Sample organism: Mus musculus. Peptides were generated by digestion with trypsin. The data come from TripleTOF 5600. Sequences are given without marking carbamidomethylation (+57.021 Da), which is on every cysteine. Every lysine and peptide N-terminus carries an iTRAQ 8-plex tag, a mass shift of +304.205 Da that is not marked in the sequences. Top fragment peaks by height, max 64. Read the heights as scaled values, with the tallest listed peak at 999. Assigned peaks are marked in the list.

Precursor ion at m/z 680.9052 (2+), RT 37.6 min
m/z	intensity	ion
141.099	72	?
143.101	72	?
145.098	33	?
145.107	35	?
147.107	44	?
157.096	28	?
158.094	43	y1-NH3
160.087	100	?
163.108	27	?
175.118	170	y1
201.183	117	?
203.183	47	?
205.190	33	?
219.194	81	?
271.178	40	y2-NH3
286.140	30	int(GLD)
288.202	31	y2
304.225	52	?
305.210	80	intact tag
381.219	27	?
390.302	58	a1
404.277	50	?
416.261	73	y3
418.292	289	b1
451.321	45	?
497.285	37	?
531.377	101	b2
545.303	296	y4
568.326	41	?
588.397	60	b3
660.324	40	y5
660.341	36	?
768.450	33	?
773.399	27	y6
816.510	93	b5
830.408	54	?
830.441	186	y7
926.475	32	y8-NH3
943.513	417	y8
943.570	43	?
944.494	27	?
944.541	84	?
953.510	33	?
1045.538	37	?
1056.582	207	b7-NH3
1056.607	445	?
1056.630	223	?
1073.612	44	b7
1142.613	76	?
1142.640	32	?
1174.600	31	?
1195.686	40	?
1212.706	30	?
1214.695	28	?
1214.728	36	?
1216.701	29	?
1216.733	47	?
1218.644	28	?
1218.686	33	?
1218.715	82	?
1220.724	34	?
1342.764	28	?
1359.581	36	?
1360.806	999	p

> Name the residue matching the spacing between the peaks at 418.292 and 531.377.
Difference 113.085, in line with leucine or isoleucine (L/I) (residue mass 113.084).

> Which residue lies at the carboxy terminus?
R = arginine.

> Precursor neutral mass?
Take the m/z, subtract 1.00728, multiply what remains by 2, and you get 1359.796 Da.

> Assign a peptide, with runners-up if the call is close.
LLGLDEQLR - 99%